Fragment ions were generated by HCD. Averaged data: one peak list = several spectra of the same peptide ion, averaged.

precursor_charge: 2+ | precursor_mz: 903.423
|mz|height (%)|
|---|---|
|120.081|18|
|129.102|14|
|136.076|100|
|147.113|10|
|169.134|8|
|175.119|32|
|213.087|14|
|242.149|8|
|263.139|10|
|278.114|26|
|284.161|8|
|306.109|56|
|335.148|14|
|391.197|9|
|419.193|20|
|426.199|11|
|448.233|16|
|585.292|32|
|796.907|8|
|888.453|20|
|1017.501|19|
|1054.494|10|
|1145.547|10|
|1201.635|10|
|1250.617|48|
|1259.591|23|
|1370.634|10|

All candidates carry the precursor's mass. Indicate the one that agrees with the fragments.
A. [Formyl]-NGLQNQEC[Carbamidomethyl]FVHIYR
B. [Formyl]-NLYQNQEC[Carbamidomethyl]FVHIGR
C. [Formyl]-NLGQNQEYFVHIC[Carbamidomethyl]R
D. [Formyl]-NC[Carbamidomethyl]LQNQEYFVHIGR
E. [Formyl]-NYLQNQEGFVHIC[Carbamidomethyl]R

Chosen: E ([Formyl]-NYLQNQEGFVHIC[Carbamidomethyl]R).

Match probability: 0.99
Annotation:
* 175.12 = y1
* 335.15 = y2
* 448.23 = y3
* 585.29 = y4
* 888.45 = y7
* 1017.50 = y8
* 1145.55 = y9
* 1259.59 = y10
* 306.11 = b2
* 419.19 = b3
* 1370.63 = y11-NH3
* 278.11 = a2
* 391.20 = a3
* 242.15 = internal LQ
* 120.08 = imm(F)
* 136.08 = imm(Y)